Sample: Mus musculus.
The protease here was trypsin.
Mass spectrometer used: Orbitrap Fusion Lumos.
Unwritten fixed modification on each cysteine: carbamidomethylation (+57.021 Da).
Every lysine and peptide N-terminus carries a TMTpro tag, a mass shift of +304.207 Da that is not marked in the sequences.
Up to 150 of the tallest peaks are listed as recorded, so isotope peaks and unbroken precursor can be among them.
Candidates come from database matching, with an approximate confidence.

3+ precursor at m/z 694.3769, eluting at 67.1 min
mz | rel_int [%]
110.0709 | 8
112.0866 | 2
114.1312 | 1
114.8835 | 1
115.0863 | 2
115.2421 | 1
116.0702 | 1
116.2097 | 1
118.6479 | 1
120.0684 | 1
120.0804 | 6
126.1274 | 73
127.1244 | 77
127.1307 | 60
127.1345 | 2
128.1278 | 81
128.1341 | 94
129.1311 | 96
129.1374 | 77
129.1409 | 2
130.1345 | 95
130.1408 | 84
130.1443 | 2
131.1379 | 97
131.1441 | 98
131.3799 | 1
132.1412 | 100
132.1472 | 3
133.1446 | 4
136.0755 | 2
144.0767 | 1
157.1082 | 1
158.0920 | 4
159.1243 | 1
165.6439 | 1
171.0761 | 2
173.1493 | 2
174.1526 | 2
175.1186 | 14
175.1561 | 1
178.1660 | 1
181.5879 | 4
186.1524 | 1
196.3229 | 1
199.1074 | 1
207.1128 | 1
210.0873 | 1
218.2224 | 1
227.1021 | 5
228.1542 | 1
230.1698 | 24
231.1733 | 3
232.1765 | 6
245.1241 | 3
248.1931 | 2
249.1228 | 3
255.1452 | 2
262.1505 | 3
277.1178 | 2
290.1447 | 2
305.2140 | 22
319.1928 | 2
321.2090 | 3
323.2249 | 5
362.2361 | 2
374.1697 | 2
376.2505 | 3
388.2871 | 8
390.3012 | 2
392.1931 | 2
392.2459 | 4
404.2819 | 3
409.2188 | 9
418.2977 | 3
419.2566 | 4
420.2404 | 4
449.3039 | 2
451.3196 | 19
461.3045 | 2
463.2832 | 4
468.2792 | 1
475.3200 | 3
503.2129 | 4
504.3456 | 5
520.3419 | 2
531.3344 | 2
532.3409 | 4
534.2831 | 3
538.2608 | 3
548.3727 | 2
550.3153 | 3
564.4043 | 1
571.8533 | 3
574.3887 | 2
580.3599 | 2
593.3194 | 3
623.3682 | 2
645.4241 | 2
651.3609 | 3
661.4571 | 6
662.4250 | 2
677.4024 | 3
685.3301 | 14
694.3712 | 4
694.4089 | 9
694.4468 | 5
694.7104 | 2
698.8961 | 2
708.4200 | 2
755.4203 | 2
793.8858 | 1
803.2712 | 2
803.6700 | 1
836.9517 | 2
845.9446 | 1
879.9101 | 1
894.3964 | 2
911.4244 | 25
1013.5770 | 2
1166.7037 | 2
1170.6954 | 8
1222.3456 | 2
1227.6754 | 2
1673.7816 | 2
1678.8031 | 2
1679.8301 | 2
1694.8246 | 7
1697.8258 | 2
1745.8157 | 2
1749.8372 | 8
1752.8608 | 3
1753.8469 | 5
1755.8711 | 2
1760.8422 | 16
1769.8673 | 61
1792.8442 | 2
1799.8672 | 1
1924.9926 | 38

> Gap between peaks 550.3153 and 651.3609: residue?
Gap of 101.0456 observed, consistent with residue mass 101.0477 for threonine (T).

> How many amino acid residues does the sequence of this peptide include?
The peptide is 13 residues long.

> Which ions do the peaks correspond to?
175.1186 y1
262.1505 y2
409.2188 y3
538.2608 y4
685.3301 y5
911.4244 y7
392.2459 b1
463.2832 b2
550.3153 b3
651.3609 b4
1170.6954 b6
698.8961 b8^2
836.9517 b10^2
157.1082 y1-H2O
158.0920 y1-NH3
245.1241 y2-NH3
392.1931 y3-NH3
894.3964 y7-NH3
623.3682 a4
694.3712 p^3
374.1697 int. PEF
503.2129 int. PEFE
708.4200 int. STSK
112.0866 imm R-NH3
120.0804 imm F
305.2140 whole tag
126.1274 tag reporter
127.1244 tag reporter
127.1307 tag reporter
127.1345 tag reporter
128.1278 tag reporter
128.1341 tag reporter
129.1311 tag reporter
129.1374 tag reporter
129.1409 tag reporter
130.1345 tag reporter
130.1408 tag reporter
130.1443 tag reporter
131.1379 tag reporter
131.1441 tag reporter
132.1412 tag reporter
132.1472 tag reporter
133.1446 tag reporter
694.7104 p^3+i

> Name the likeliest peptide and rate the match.
SASTSKPEFEFSR
P(correct): 99%

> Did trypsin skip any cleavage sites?
No.

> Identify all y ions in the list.
y1, y2, y3, y4, y5 and y7.